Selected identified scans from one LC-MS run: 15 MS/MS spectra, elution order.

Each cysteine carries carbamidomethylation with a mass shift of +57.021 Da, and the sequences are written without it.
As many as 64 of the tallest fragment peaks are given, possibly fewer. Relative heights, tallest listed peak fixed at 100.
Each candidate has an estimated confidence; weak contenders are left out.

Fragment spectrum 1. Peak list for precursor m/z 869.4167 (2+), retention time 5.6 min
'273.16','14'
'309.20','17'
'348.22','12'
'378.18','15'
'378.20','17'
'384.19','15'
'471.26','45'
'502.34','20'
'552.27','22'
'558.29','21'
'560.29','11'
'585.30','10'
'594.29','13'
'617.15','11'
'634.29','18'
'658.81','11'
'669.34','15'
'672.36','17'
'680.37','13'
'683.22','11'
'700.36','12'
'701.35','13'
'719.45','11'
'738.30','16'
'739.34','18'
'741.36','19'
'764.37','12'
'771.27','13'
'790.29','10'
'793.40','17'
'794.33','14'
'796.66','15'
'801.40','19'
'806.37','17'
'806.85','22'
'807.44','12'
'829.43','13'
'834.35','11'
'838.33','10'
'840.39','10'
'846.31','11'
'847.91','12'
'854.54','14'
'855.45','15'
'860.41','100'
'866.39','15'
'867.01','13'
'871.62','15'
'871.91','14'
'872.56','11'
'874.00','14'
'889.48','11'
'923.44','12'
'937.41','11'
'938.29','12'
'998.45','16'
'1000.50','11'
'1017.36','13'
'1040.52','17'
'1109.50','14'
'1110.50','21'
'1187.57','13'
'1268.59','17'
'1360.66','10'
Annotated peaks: 378.20 (y(4)), 552.27 (y(6) +SS), 866.39 (y(9) +QGE), 937.41 (y(10) +A), 1109.50 (y(12) +AT), 634.29 (y(14)++ +SA), 471.26 (b(5)), 558.29 (b(6) +S), 700.36 (b(8) +AA), 801.40 (b(9) +T), 1000.50 (b(11) +AQ), 1360.66 (b(15)), 273.16 (y(3)-H2O), 672.36 (a(8)), 860.41 (p-H2O++)
Potential peptides: {"KGEGVSAATAQGESSSGSK": "almost certain"}
Precursor mass error: +0.7 ppm

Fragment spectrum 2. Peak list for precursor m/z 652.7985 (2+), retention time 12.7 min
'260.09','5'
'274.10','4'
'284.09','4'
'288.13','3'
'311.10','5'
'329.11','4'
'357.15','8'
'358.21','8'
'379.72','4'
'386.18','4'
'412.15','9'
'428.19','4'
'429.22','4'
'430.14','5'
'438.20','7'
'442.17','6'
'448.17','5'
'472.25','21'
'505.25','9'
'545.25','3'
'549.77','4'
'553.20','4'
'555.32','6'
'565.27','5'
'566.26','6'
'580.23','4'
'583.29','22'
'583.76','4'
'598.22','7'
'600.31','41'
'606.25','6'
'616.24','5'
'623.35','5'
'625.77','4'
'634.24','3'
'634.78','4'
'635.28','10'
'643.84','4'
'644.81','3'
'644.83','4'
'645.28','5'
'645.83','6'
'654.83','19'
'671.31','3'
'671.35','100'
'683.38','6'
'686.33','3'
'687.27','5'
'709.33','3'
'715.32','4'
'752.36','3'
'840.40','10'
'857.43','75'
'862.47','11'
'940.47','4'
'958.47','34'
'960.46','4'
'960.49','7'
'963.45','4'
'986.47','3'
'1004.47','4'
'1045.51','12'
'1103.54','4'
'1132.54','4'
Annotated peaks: 358.21 (y(3) +NPK), 472.25 (y(4) +N), 600.31 (y(5) +Q), 671.35 (y(6) +A), 857.43 (y(7) +W), 429.22 (y(7)++), 958.47 (y(8) +T), 1045.51 (y(9) +S), 1132.54 (y(10) +S), 260.09 (b(3) +GDS), 448.17 (b(5) +ST), 634.24 (b(6) +W), 583.29 (y(5)-NH3), 840.40 (y(7)-NH3), 940.47 (y(8)-H2O), 329.11 (b(4)-H2O), 616.24 (b(6)-H2O), 687.27 (b(7)-H2O), 606.25 (a(6)), 288.13 (TW internal), 357.15 (QNN internal), 386.18 (WAQ internal)
Potential peptides: {"GDSSTWAQNNPK": "almost certain"}
Precursor mass error: +2.4 ppm

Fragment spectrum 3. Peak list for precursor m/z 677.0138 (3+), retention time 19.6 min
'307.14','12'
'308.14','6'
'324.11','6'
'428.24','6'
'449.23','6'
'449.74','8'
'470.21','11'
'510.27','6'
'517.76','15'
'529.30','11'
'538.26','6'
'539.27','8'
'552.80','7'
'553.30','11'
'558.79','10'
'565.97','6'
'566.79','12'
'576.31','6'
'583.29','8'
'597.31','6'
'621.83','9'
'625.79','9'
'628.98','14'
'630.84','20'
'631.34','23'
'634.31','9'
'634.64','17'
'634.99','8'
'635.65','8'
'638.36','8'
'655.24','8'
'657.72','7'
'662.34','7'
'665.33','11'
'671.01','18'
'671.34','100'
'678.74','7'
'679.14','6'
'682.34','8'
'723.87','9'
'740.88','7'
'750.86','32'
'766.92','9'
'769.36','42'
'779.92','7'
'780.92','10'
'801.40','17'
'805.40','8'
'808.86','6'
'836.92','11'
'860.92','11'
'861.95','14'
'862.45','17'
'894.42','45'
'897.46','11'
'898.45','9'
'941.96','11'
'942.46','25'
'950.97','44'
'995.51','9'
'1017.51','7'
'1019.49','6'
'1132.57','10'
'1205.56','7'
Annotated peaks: 307.14 (y(2) +CK), 470.21 (y(3) +Y), 583.29 (y(4) +I), 769.36 (y(6) +GE), 897.46 (y(7) +K), 449.23 (y(7)++), 517.76 (y(8)++ +H), 625.79 (y(10)++ +SE), 682.34 (y(11)++ +L), 750.86 (y(12)++ +H), 836.92 (y(14)++ +TA), 894.42 (y(15)++ +D), 950.97 (y(16)++ +L), 634.31 (y(16)+++), 529.30 (b(5)), 995.51 (b(9)), 1132.57 (b(10) +H), 566.79 (b(10)++), 630.84 (b(11)++ +K), 723.87 (b(13)++ +GE), 861.95 (b(15)++ +IY), 941.96 (b(16)++ +C), 942.46 (y(16)-NH3++), 621.83 (b(11)-H2O++), 671.01 (p-H2O+++), 671.34 (p-NH3+++), 631.34 (b(11)++ isotope), 634.64 (y(16)+++ isotope), 862.45 (b(15)++ isotope)
Potential peptides: {"KLDTAHLSEHKGEIYCK": "almost certain"}
Precursor mass error: +4.8 ppm

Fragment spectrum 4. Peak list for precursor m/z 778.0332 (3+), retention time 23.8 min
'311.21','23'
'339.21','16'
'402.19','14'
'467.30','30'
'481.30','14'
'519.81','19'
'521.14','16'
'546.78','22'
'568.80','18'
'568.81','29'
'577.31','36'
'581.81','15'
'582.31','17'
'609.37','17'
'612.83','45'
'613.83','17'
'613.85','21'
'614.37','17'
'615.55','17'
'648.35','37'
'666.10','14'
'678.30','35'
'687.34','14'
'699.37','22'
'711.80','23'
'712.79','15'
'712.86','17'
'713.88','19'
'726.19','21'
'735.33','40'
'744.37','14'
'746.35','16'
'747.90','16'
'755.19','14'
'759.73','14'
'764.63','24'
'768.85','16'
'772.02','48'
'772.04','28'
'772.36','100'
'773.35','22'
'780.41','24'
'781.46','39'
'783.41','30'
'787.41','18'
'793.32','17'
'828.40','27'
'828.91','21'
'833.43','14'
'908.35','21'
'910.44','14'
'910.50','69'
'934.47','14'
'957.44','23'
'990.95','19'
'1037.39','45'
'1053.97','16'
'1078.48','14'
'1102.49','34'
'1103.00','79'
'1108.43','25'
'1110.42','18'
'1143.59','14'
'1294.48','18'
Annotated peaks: 678.30 (y(6)), 793.32 (y(7) +D), 908.35 (y(8) +D), 1037.39 (y(9) +E), 1108.43 (y(10) +A), 1294.48 (y(12) +DA), 711.80 (y(13)++ +K), 1053.97 (y(21)++), 1102.49 (y(22)++ +P), 735.33 (y(22)+++), 467.30 (b(5)), 609.37 (b(7) +AA), 781.46 (b(9) +TA), 910.50 (b(10) +E), 519.81 (b(11)++ +K), 577.31 (b(12)++ +D), 612.83 (b(13)++ +A), 648.35 (b(14)++ +A), 568.80 (b(12)-NH3++), 772.02 (p-H2O+++), 772.36 (p-NH3+++), 339.21 (PAGL internal), 1103.00 (y(22)++ isotope)
Potential peptides: {"KPAGLAATAEKDAAEDDEEEGSK": "almost certain"}
Precursor mass error: +2.7 ppm

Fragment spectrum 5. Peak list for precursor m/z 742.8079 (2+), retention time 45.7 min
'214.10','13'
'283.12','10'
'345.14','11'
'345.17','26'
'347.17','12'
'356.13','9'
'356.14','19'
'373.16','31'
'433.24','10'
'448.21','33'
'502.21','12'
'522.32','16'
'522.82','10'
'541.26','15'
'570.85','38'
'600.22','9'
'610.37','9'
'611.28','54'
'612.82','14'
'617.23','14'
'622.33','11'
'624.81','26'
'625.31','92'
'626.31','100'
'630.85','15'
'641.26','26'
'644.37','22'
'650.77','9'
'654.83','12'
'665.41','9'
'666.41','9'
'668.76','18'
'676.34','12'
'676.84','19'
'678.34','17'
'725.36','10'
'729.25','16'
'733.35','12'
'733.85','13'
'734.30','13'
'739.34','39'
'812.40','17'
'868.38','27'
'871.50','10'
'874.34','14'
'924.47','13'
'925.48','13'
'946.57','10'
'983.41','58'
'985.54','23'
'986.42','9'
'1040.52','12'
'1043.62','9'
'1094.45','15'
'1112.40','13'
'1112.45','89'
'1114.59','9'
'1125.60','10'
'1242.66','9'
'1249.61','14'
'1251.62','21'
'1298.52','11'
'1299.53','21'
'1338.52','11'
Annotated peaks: 347.17 (y(3) +DGR), 448.21 (y(4) +T), 611.28 (y(5) +Y), 739.34 (y(6) +Q), 868.38 (y(7) +E), 983.41 (y(8) +D), 1112.45 (y(9) +E), 1298.52 (y(10) +W), 373.16 (b(2) +WW), 502.21 (b(3) +E), 874.34 (b(6) +DEQ), 1094.45 (y(9)-H2O), 641.26 (y(10)-NH3++), 345.17 (a(2)), 734.30 (p-NH3++)
Potential peptides: {"WWEDEQYTDGR": "almost certain"}
Precursor mass error: +0.6 ppm

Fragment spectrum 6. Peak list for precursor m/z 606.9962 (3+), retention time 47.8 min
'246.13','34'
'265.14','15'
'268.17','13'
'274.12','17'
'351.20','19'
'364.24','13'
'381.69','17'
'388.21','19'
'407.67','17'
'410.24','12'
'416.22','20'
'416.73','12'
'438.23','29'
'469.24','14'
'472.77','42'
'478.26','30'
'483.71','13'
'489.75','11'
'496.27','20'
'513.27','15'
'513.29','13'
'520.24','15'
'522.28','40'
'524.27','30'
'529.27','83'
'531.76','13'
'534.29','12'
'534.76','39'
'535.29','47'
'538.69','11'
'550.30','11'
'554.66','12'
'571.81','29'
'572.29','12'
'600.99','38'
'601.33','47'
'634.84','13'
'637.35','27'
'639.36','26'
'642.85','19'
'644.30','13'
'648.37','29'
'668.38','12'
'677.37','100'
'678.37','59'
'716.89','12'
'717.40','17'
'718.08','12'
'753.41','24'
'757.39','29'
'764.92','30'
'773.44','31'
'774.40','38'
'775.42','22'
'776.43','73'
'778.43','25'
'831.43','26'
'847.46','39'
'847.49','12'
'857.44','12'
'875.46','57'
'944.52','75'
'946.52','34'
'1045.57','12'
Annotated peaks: 535.29 (y(5)), 677.37 (y(7) +AA), 776.43 (y(8) +V), 847.46 (y(9) +A), 944.52 (y(10) +P), 472.77 (y(10)++), 1045.57 (y(11) +T), 648.37 (y(13)++ +LH), 716.89 (y(14)++ +H), 478.26 (y(14)+++), 773.44 (y(15)++ +I), 274.12 (b(2) +CI), 524.27 (b(4) +IH), 637.35 (b(5) +L), 774.40 (b(6) +H), 875.46 (b(7) +T), 438.23 (b(7)++), 522.28 (b(9)++ +PA), 571.81 (b(10)++ +V), 642.85 (b(12)++ +AA), 639.36 (y(13)-H2O++), 764.92 (y(15)-NH3++), 857.44 (b(7)-H2O), 513.27 (b(9)-H2O++), 246.13 (a(2)), 496.27 (a(4)), 600.99 (p-H2O+++), 601.33 (p-NH3+++), 268.17 (PAV internal), 364.24 (IIH internal), 388.21 (HLH internal), 410.24 (PAVAA internal)
Potential peptides: {"CIIHLHTPAVAAVSAMK": "almost certain"}
Precursor mass error: +1.3 ppm

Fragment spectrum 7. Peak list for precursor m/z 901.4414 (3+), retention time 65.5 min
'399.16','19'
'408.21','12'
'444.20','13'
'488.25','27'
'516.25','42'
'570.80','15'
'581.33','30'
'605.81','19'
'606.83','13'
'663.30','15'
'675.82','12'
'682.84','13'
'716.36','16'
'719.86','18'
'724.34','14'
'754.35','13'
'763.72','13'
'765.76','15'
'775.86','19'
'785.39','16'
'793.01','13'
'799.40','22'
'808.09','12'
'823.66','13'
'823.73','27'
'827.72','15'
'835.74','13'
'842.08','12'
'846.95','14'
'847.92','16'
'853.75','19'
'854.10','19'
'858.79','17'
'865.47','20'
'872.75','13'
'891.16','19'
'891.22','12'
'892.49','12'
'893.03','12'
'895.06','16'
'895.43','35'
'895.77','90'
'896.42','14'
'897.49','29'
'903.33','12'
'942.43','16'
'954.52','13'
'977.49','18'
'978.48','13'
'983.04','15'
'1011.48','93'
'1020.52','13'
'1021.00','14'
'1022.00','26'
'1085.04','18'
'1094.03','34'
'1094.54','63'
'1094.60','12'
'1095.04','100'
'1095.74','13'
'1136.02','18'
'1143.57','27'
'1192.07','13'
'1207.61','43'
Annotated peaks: 581.33 (y(5)), 1011.48 (y(9)), 605.81 (y(11)++ +AK), 1020.52 (y(18)++), 1094.03 (y(19)++ +F), 1143.57 (y(20)++ +V), 1207.61 (y(21)++ +Q), 516.25 (b(6)), 663.30 (b(7) +F), 977.49 (b(10) +SNI), 896.42 (y(8)-H2O), 1085.04 (y(19)-H2O++), 399.16 (b(5)-H2O), 488.25 (a(6)), 895.43 (p-H2O+++), 895.77 (p-NH3+++)
Potential peptides: {"SGGSQVFSNIEKEEAKPMSDFLSSK": "highly likely"}
Precursor mass error: +4.4 ppm

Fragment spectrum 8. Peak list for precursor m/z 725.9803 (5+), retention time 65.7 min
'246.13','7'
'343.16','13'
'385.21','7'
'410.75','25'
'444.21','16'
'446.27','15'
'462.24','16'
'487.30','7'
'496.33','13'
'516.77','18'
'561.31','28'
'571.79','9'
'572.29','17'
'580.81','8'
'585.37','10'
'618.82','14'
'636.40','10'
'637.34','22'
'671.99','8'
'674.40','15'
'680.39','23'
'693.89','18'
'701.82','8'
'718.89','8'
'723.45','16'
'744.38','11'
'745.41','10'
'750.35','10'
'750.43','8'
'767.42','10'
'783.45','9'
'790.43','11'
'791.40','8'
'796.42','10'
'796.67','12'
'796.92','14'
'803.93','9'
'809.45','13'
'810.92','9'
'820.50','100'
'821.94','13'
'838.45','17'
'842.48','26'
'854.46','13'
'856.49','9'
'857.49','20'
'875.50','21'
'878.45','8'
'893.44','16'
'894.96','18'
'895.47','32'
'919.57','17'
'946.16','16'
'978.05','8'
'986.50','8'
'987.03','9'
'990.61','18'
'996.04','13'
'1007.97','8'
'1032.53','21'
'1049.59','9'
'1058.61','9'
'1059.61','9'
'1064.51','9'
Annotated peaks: 446.27 (y(4)), 680.39 (y(6) +PH), 767.42 (y(7) +S), 838.45 (y(8) +A), 895.47 (y(9) +G), 1032.53 (y(10) +H), 516.77 (y(10)++), 580.81 (y(11)++ +Q), 637.34 (y(12)++ +L), 693.89 (y(13)++ +L), 750.43 (y(14)++ +L), 842.48 (y(16)++ +AL), 343.16 (b(3) +NDL), 444.21 (b(4) +T), 791.40 (b(7) +PLH), 671.99 (b(18)+++), 878.45 (y(9)-NH3), 571.79 (y(11)-H2O++), 572.29 (y(11)-NH3++)
Potential peptides: {"NDLTPLHCAVHYNHGNVALLLLQHGASPHVTAR": "highly likely"}
Precursor mass error: +4.6 ppm

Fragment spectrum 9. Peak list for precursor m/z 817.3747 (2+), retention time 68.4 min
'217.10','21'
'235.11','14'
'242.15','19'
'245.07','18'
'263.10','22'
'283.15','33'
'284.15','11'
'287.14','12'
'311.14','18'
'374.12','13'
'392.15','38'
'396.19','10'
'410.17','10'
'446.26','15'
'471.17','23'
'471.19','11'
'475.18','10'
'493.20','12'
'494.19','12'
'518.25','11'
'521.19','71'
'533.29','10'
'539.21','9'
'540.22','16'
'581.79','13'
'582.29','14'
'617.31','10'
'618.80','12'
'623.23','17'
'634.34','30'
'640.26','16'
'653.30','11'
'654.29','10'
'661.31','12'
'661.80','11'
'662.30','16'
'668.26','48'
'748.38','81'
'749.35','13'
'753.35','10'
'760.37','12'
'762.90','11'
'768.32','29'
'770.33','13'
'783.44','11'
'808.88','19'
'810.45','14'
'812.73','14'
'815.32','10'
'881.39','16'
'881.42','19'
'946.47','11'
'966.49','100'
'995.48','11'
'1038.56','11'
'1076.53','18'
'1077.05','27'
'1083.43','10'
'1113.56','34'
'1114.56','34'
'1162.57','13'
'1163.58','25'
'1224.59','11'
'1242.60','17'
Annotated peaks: 446.26 (y(4)), 533.29 (y(5) +S), 634.34 (y(6) +T), 748.38 (y(7) +N), 966.49 (y(9) +FA), 1113.56 (y(10) +F), 1242.60 (y(11) +E), 263.10 (b(2) +FD), 392.15 (b(3) +E), 521.19 (b(4) +E), 668.26 (b(5) +F), 815.32 (b(6) +F), 617.31 (y(6)-NH3), 1224.59 (y(11)-H2O), 1083.43 (b(9)-H2O), 235.11 (a(2)), 493.20 (a(4)), 640.26 (a(5)), 1114.56 (y(10) isotope)
Potential peptides: {"FDEEFFANTSDLAK": "almost certain"}
Precursor mass error: +2.5 ppm

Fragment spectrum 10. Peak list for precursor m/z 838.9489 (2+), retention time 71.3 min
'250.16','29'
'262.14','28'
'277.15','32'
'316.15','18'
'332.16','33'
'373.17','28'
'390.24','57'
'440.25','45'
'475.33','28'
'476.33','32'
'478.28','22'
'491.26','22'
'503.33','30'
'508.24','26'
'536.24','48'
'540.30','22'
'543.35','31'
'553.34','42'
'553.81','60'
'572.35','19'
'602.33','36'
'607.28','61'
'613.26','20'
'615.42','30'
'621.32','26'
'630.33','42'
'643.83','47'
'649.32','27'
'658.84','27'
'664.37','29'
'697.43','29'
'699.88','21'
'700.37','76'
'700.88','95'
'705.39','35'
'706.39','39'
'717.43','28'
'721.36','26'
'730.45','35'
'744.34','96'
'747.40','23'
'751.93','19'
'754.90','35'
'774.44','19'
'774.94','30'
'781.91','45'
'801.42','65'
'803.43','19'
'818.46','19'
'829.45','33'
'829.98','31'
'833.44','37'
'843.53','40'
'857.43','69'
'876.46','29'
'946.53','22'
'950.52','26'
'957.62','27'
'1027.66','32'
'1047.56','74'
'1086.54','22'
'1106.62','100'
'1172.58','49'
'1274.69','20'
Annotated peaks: 262.14 (y(2) +DK), 664.37 (y(6)), 801.42 (y(7) +H), 1047.56 (y(9) +FV), 1274.69 (y(11) +NI), 754.90 (y(13)++ +FS), 803.43 (y(14)++ +P), 630.33 (b(6)), 876.46 (b(8) +FV), 658.84 (b(12)++), 602.33 (a(6))
Potential peptides: {"APFSNIFVHGFVVDK": "almost certain"}
Precursor mass error: +6.6 ppm
Probably co-isolated: KDEYLALLDKLNIK (2+, m/z 838.49): 373.17 (b(3)), 536.24 (b(4)), 615.42 (y(5)), 649.32 (b(5)), 730.45 (y(6)), 833.44 (b(7)), 843.53 (y(7)), 946.53 (b(8)), 1027.66 (y(9))

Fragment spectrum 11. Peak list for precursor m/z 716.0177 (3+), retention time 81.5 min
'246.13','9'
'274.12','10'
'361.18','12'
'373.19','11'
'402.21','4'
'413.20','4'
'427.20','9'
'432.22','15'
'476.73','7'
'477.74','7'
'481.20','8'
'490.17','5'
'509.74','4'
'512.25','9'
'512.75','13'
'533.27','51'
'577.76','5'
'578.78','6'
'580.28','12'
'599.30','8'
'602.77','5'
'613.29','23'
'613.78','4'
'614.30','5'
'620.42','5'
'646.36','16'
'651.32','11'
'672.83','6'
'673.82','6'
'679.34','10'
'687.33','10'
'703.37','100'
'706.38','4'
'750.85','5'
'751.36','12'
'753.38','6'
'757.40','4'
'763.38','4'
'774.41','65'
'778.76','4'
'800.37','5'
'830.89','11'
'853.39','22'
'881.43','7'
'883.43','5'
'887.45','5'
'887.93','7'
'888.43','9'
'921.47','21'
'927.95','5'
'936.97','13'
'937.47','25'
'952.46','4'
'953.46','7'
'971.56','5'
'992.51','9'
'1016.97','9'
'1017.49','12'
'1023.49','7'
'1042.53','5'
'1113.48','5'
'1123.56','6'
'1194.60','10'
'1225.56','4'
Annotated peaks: 361.18 (y(3) +DAR), 432.22 (y(4) +A), 533.27 (y(5) +T), 646.36 (y(6) +L), 703.37 (y(7) +G), 774.41 (y(8) +A), 921.47 (y(9) +F), 992.51 (y(10) +A), 1123.56 (y(11) +M), 1194.60 (y(12) +A), 830.89 (y(16)++), 887.45 (y(17)++ +L), 936.97 (y(18)++ +V), 1016.97 (y(19)++ +C), 274.12 (b(2) +IC), 373.19 (b(3) +V), 853.39 (b(7)), 427.20 (b(7)++), 952.46 (b(8) +V), 476.73 (b(8)++), 1023.49 (b(9) +A), 512.25 (b(9)++), 577.76 (b(10)++ +M), 1225.56 (b(11) +A), 613.29 (b(11)++), 750.85 (b(14)++ +FAG), 757.40 (y(8)-NH3), 246.13 (a(2)), 481.20 (LDDH internal), 937.47 (y(18)++ isotope)
Potential peptides: {"ICVLDDHVAMAFAGLTADAR": "almost certain"}
Precursor mass error: -1.6 ppm

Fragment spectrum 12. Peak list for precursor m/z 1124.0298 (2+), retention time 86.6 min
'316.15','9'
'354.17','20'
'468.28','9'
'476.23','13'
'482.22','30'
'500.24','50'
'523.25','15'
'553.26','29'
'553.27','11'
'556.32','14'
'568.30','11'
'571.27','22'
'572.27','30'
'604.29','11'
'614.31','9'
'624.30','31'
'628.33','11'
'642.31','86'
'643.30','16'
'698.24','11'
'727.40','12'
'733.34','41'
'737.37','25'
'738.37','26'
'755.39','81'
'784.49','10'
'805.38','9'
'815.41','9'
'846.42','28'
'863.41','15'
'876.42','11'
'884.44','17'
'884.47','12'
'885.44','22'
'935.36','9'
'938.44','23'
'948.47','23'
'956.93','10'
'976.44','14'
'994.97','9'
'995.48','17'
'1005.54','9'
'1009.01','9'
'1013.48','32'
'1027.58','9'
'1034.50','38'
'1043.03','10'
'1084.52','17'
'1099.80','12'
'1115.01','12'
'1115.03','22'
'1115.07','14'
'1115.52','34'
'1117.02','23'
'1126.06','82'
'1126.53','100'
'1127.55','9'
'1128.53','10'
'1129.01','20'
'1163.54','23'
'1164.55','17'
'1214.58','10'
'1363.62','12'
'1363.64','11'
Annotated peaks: 476.23 (y(4)), 604.29 (y(5) +Q), 733.34 (y(6) +E), 846.42 (y(7) +L), 1034.50 (y(9) +ST), 1163.54 (y(10) +E), 1363.62 (y(12) +EA), 938.44 (y(17)++), 500.24 (b(4)), 571.27 (b(5) +A), 642.31 (b(6) +A), 755.39 (b(7) +L), 884.44 (b(8) +E), 1013.48 (b(9) +E), 1084.52 (b(10) +A), 354.17 (b(3)-H2O), 482.22 (b(4)-H2O), 553.26 (b(5)-H2O), 624.30 (b(6)-H2O), 737.37 (b(7)-H2O), 738.37 (b(7)-NH3), 614.31 (a(6)), 727.40 (a(7)), 1115.01 (p-H2O++), 1115.52 (p-NH3++)
Potential peptides: {"EELQAALEEAESTLEQEEAK": "almost certain"}
Precursor mass error: +0.6 ppm

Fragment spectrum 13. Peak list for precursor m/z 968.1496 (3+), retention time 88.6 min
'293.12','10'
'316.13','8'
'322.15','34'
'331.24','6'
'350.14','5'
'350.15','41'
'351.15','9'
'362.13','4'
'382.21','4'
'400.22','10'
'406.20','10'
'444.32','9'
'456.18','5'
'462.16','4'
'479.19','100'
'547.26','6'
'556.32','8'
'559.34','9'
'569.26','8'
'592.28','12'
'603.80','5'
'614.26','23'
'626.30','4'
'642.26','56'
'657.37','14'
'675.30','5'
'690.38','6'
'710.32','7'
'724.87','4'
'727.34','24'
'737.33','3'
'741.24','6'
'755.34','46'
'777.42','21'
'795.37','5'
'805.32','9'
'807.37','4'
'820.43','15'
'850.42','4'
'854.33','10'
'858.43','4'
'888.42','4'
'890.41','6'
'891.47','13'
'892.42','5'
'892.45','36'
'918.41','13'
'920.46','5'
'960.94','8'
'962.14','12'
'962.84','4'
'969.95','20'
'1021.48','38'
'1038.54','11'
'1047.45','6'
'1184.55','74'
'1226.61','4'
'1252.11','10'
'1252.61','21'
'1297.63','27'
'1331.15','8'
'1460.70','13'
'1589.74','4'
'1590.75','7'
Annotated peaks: 556.32 (y(5)), 657.37 (y(6) +T), 820.43 (y(7) +Y), 891.47 (y(8) +A), 1038.54 (y(9) +F), 1226.61 (y(11) +GM), 1252.11 (y(22)++), 1331.15 (y(24)++ +GT), 400.22 (b(4)), 547.26 (b(10)++), 603.80 (b(11)++ +I), 382.21 (b(4)-H2O), 858.43 (b(16)-H2O++), 962.14 (p-H2O+++), 1252.61 (y(22)++ isotope)
Potential peptides: {"QLGTPGSWEHIIQQTGMFAYTGLNPR": "highly likely"}
Precursor mass error: +1.3 ppm

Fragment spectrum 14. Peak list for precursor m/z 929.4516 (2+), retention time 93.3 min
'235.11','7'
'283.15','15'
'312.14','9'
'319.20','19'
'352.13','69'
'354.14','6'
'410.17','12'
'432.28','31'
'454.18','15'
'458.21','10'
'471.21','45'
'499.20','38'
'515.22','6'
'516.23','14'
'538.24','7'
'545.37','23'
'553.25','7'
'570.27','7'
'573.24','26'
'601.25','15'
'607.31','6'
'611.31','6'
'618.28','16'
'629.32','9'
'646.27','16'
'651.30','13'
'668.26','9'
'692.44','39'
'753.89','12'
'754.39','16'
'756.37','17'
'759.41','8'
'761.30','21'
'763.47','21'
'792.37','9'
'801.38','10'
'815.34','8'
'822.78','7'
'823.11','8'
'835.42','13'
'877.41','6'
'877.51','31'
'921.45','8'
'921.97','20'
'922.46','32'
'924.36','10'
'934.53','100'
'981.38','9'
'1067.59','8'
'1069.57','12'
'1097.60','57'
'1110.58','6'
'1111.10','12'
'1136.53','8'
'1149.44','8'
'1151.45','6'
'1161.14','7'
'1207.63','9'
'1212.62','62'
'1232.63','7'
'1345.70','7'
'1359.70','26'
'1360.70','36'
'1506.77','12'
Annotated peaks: 319.20 (y(3) +TAK), 432.28 (y(4) +L), 545.37 (y(5) +L), 692.44 (y(6) +F), 763.47 (y(7) +A), 877.51 (y(8) +N), 934.53 (y(9) +G), 1097.60 (y(10) +Y), 1212.62 (y(11) +D), 1359.70 (y(12) +F), 1506.77 (y(13) +F), 753.89 (y(13)++), 835.42 (y(14)++ +Y), 352.13 (b(3) +GMY), 499.20 (b(4) +F), 646.27 (b(5) +F), 761.30 (b(6) +D), 924.36 (b(7) +Y), 981.38 (b(8) +G), 1149.44 (b(10)-NH3), 471.21 (a(4)), 618.28 (a(5)), 410.17 (FFD internal), 458.21 (YFF internal), 573.24 (YFFD internal), 754.39 (y(13)++ isotope), 1360.70 (y(12) isotope)
Potential peptides: {"GMYFFDYGNAFLLTAK": "almost certain"}
Precursor mass error: +4.3 ppm

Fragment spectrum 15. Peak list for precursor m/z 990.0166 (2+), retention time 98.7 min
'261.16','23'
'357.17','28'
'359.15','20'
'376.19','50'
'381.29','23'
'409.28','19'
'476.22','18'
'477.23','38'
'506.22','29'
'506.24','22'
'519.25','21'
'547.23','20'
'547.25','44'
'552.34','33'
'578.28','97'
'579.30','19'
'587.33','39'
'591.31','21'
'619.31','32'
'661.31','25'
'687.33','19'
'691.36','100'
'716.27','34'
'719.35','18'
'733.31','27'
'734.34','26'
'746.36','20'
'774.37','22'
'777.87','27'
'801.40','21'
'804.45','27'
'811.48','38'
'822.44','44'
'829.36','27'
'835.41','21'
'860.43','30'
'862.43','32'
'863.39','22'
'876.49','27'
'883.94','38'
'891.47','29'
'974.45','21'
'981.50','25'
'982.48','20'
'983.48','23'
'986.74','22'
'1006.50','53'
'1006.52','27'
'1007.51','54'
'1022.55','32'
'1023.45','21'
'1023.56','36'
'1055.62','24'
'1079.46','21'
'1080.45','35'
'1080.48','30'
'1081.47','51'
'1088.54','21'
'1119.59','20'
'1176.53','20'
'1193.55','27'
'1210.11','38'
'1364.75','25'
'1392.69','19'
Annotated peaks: 261.16 (y(2) +NK), 376.19 (y(3) +D), 477.23 (y(4) +T), 578.28 (y(5) +T), 691.36 (y(6) +L), 804.45 (y(7) +L), 891.47 (y(8) +S), 1006.50 (y(9) +D), 1119.59 (y(10) +I), 1392.69 (y(12) +CL), 883.94 (y(15)++ +TLC), 587.33 (b(5)), 860.43 (b(7) +CL), 1088.54 (b(9) +ID), 359.15 (y(3)-NH3), 409.28 (b(4)-H2O), 981.50 (p-NH3++), 1007.51 (y(9) isotope)
Potential peptides: {"VITLCCLIDSLLTTDNK": "almost certain"}
Precursor mass error: +3.6 ppm
Probably co-isolated: NAFDVGEAGLGLLTNSLVLGCDCLGEIR (3+, m/z 988.49): 547.25 (b(5)), 733.31 (b(7)), 974.45 (b(10)), 1079.46 (y(9))

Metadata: Organism: Adineta vaga. The sample: material: whole animal soluble protein extract. The peptides result from digestion with trypsin. The experiment used timsTOF Pro as its mass spectrometer.